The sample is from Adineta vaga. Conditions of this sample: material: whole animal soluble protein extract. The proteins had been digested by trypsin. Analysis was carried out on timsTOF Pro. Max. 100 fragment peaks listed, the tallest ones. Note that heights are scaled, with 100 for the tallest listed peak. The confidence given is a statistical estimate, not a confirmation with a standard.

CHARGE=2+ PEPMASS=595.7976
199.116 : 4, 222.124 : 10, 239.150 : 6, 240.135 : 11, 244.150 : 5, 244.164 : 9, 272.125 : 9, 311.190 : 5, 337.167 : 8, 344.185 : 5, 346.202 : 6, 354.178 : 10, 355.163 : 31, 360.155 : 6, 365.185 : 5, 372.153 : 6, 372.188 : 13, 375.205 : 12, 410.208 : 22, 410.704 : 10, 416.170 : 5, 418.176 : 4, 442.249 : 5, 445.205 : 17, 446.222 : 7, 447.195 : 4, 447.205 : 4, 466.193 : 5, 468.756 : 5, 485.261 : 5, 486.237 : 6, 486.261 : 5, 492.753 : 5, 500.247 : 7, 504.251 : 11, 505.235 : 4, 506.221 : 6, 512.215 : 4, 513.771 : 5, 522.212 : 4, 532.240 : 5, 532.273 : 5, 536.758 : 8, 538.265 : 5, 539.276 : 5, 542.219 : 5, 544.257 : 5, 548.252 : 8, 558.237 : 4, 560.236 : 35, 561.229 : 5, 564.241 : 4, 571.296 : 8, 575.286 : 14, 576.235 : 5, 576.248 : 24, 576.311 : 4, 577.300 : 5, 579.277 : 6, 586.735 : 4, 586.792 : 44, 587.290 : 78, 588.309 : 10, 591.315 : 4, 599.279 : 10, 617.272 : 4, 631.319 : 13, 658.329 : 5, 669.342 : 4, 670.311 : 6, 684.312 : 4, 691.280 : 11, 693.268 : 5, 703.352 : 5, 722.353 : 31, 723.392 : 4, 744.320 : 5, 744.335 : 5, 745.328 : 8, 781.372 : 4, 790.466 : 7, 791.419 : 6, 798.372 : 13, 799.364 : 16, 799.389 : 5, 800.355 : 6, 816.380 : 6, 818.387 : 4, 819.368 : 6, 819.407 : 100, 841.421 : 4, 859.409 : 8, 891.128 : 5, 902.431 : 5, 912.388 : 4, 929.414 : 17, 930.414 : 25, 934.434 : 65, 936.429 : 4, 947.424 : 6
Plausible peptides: unidentified